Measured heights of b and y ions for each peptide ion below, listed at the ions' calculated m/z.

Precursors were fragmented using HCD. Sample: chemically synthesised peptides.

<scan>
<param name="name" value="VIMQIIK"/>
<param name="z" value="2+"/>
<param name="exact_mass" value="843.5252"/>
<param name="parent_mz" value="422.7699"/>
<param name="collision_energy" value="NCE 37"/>
<Mz>147.113 213.160 260.197 344.200 373.281 472.259 501.340 632.380 745.464</Mz>
<RelativeIntensity>796 410 954 23 610 23 256 999 237</RelativeIntensity>
<label>"y1+" "b2+" "y2+" "b3+" "y3+" "b4+" "y4+" "y5+" "y6+"</label>
</scan>

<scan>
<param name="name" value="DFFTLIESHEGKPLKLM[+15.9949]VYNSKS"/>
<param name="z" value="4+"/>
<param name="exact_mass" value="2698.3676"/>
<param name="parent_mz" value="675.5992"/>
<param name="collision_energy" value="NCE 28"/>
<Mz>106.050 234.145 263.103 321.177 410.171 511.219 543.287 582.978 598.283 599.829 611.989 624.303 648.355 655.003 692.698 701.371 730.393 740.913 764.075 805.435 813.098 865.449 917.480 957.471 982.001 1038.543</Mz>
<RelativeIntensity>65 26 439 20 136 88 15 24 15 15 94 27 136 171 517 16 480 51 819 37 999 38 45 24 70 46</RelativeIntensity>
<label>"y1+" "y2+" "b2+" "y3+" "b3+" "b4+" "y9++" "y15+++" "y5+" "y10++" "y16+++" "b5+" "y11++" "y17+++" "y18+++" "b18+++" "y19+++" "y13++" "y20+++" "y14++" "y21+++" "b22+++" "y16++" "y8+" "y17++" "y18++"</label>
</scan>

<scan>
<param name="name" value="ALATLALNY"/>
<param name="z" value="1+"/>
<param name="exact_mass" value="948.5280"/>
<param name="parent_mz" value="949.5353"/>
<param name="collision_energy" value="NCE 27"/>
<Mz>182.081 185.128 256.166 296.124 357.213 409.208 470.297 480.245 541.334 593.329 654.419 694.377 765.414 768.461</Mz>
<RelativeIntensity>3 42 58 105 290 54 460 75 999 108 415 66 26 130</RelativeIntensity>
<label>"y1+" "b2+" "b3+" "y2+" "b4+" "y3+" "b5+" "y4+" "b6+" "y5+" "b7+" "y6+" "y7+" "b8+"</label>
</scan>

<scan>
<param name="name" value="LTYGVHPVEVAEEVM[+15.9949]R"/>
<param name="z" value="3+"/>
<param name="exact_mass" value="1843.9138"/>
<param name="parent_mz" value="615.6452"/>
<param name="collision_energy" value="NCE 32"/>
<Mz>175.119 211.115 215.139 322.154 340.158 375.676 378.202 421.223 435.224 498.761 534.292 548.295 550.265 583.814 587.792 656.322 671.351 679.308 705.856 712.856 734.367 750.345 762.391 768.404 815.898 849.413 866.422 867.472 978.456 996.515 1077.525 1095.583 1166.620 1174.577 1295.663 1311.636 1410.705</Mz>
<RelativeIntensity>102 7 555 117 17 14 4 169 16 36 36 17 254 6 99 368 86 291 23 6 231 297 5 9 999 140 555 22 152 173 77 75 29 767 8 37 7</RelativeIntensity>
<label>"y1+" "y3++" "b2+" "y2+" "y5++" "y6++" "b3+" "y3+" "b4+" "b9++" "b5+" "b10++" "y4+" "b11++" "y10++" "y11++" "b6+" "y5+" "y12++" "b13++" "y13++" "y6+" "b14++" "b7+" "y14++" "y7+" "y15++" "b8+" "y8+" "b9+" "y9+" "b10+" "b11+" "y10+" "b12+" "y11+" "y12+"</label>
</scan>

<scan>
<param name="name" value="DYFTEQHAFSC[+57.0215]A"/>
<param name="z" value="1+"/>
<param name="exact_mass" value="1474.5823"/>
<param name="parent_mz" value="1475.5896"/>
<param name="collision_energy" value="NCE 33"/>
<Mz>250.086 279.098 337.118 426.166 484.186 527.214 656.256 692.282 784.315 820.341 921.374 949.383 992.411 1050.431 1139.479 1197.499 1226.511 1360.563 1386.542</Mz>
<RelativeIntensity>137 307 66 311 68 258 207 832 289 99 999 58 869 53 275 62 85 39 51</RelativeIntensity>
<label>"y2+" "b2+" "y3+" "b3+" "y4+" "b4+" "b5+" "y6+" "b6+" "y7+" "b7+" "y8+" "b8+" "y9+" "b9+" "y10+" "b10+" "y11+" "b11+"</label>
</scan>

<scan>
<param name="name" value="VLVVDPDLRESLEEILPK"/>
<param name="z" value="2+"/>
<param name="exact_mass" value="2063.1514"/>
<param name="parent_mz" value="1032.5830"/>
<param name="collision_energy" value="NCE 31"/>
<Mz>147.113 213.160 244.166 312.228 357.250 411.297 470.334 526.324 599.376 663.885 733.398 769.925 797.920 827.438 876.973 926.507 1326.763 1538.842 1594.832 1707.916 1821.000</Mz>
<RelativeIntensity>102 259 999 207 191 52 41 72 14 71 34 330 139 12 17 29 10 16 51 16 67</RelativeIntensity>
<label>"y1+" "b2+" "y2+" "b3+" "y3+" "b4+" "y4+" "b5+" "y5+" "y11++" "b13++" "y13++" "b14++" "y14++" "y15++" "y16++" "y11+" "y13+" "b14+" "b15+" "b16+"</label>
</scan>

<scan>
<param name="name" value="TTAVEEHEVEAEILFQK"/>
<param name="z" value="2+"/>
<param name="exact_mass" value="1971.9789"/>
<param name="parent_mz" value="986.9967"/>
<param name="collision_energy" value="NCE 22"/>
<Mz>147.113 274.140 275.171 373.208 422.240 502.251 535.324 631.293 648.408 663.296 719.838 736.375 768.352 776.380 777.451 800.896 848.488 850.430 885.949 897.395 936.473 977.530 996.463 1076.599 1125.506 1196.543 1205.641 1325.586 1342.700 1438.670 1471.743 1551.754 1600.785 1698.822</Mz>
<RelativeIntensity>250 233 584 302 999 126 686 180 381 305 358 125 500 428 167 663 353 457 461 651 102 579 474 575 482 227 656 639 718 737 311 607 314 451</RelativeIntensity>
<label>"y1+" "b3+" "y2+" "b4+" "y3+" "b5+" "y4+" "b6+" "y5+" "b12++" "b13++" "y12++" "b7+" "b14++" "y6+" "y13++" "y7+" "y14++" "y15++" "b8+" "y16++" "y8+" "b9+" "y9+" "b10+" "b11+" "y10+" "b12+" "y11+" "b13+" "y12+" "b14+" "y13+" "b15+"</label>
</scan>

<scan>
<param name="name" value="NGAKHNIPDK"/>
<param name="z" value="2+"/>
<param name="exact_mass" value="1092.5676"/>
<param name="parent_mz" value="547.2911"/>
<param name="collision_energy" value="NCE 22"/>
<Mz>147.113 243.109 359.193 371.204 474.238 490.270 723.378 735.390 947.469</Mz>
<RelativeIntensity>203 152 999 67 199 169 365 799 153</RelativeIntensity>
<label>"y1+" "b3+" "y3+" "b4+" "b9++" "y9++" "y6+" "b7+" "b9+"</label>
</scan>

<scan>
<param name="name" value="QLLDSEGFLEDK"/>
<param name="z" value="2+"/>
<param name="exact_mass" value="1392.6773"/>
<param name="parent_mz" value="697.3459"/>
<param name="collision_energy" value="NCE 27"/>
<Mz>147.113 242.150 262.140 355.234 391.182 462.719 470.261 504.266 520.233 557.293 576.775 633.317 651.335 686.336 708.356 743.357 837.399 890.425 924.431 1039.458 1132.552 1152.542 1247.579 1265.626</Mz>
<RelativeIntensity>128 639 469 262 299 9 45 320 18 13 109 33 148 16 765 5 302 22 718 999 7 974 18 75</RelativeIntensity>
<label>"y1+" "b2+" "y2+" "b3+" "y3+" "y8++" "b4+" "y4+" "y9++" "b5+" "y10++" "y11++" "y5+" "b6+" "y6+" "b7+" "y7+" "b8+" "y8+" "y9+" "b10+" "y10+" "b11+" "y11+"</label>
</scan>

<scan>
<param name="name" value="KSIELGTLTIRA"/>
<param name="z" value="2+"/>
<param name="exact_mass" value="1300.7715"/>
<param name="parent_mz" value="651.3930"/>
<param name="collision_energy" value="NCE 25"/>
<Mz>216.134 246.156 329.218 359.240 458.261 460.288 543.830 571.345 573.372 606.869 628.366 674.420 729.414 731.441 842.498 844.525 943.546 973.568 1056.630 1086.652 1173.684</Mz>
<RelativeIntensity>162 62 167 59 217 135 43 390 102 216 77 194 58 999 54 534 40 459 24 378 685</RelativeIntensity>
<label>"b2+" "y2+" "b3+" "y3+" "b4+" "y4+" "y10++" "b5+" "y5+" "b11++" "b6+" "y6+" "b7+" "y7+" "b8+" "y8+" "b9+" "y9+" "b10+" "y10+" "y11+"</label>
</scan>

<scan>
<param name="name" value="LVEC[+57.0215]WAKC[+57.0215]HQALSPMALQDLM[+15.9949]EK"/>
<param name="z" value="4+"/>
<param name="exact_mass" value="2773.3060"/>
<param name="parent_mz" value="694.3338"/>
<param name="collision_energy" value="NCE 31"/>
<Mz>147.113 213.160 276.155 342.202 390.184 423.191 446.726 461.881 502.233 528.587 536.275 560.938 596.291 651.302 656.800 688.312 692.318 748.860 759.349 779.360 792.377 840.903 892.444 906.423 941.942 963.482 998.484 1094.522 1184.534 1383.630 1496.714 1583.746</Mz>
<RelativeIntensity>166 245 106 107 91 295 102 32 68 79 318 110 43 797 155 63 211 269 99 999 948 136 376 478 419 295 69 49 56 40 31 33</RelativeIntensity>
<label>"y1+" "b2+" "y2+" "b3+" "y6++" "y3+" "y7++" "b11+++" "b4+" "b13+++" "y4+" "b14+++" "y10++" "y5+" "b10++" "b5+" "b11++" "b12++" "b6+" "y6+" "b13++" "b14++" "y7+" "b15++" "b16++" "y8+" "b17++" "y9+" "b9+" "b11+" "b12+" "b13+"</label>
</scan>

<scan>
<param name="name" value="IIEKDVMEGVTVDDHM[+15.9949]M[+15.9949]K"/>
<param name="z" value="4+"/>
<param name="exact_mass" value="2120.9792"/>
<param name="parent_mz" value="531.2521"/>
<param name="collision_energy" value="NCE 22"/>
<Mz>227.175 289.625 347.138 404.652 454.186 475.533 479.749 504.710 554.244 582.755 632.611 647.276 670.306 698.408 712.796 808.296 829.449 1015.513</Mz>
<RelativeIntensity>208 31 46 26 46 29 92 347 41 442 999 361 496 196 54 45 56 34</RelativeIntensity>
<label>"b2+" "y4++" "y5++" "y6++" "y7++" "y12+++" "b8++" "y8++" "y9++" "y10++" "y16+++" "y11++" "y17+++" "b6+" "y12++" "y6+" "b7+" "b9+"</label>
</scan>

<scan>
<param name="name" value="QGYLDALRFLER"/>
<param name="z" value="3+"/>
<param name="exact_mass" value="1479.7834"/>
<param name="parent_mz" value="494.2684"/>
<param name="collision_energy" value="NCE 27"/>
<Mz>175.119 186.087 282.661 304.162 349.151 360.711 417.253 452.772 462.235 510.285 564.314 566.827 577.262 648.359 653.843 676.870</Mz>
<RelativeIntensity>100 23 4 10 17 41 63 438 4 999 33 504 3 214 6 177</RelativeIntensity>
<label>"y1+" "b2+" "y4++" "y2+" "b3+" "y5++" "y6++" "y7++" "b4+" "y8++" "y4+" "y9++" "b5+" "y10++" "b11++" "y11++"</label>
</scan>